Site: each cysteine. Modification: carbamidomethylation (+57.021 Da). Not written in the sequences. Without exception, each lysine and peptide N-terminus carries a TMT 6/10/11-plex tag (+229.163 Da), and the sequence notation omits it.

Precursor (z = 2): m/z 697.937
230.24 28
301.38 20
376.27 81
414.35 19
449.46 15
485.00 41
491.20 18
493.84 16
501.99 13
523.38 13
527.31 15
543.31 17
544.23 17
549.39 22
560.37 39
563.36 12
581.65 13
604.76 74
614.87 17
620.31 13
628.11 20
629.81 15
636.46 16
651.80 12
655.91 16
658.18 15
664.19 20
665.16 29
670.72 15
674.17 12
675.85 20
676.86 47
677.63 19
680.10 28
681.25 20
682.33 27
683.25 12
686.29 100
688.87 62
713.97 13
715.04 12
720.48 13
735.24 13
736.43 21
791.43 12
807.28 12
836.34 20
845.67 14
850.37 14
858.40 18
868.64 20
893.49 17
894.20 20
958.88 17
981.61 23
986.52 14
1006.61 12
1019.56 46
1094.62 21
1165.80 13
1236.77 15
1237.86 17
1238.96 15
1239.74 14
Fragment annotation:
* 376.27 = y1
* 491.20 = y2
* 868.64 = y5
* 981.61 = y6
* 1094.62 = y7
* 301.38 = b1
* 414.35 = b2
* 527.31 = b3
* 791.43 = b5
* 1019.56 = b7
* 688.87 = prec-H2O²⁺
Proposed peptide: AILTYLDK
How sure: high
Modified residues: only the fixed ones; Backbone bonds with an ion: 6 of 7; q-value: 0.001; From protein: Phosphoenolpyruvate synthase (PAPYR_2675, A0ABQ8UQS6)

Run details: Sample source (organism): Paratrimastix pyriformis. Proteins were digested with trypsin. The instrument was Orbitrap Fusion, and the fragmentation method was CID. Low-resolution MS/MS; allow 0.5 m/z on fragment masses.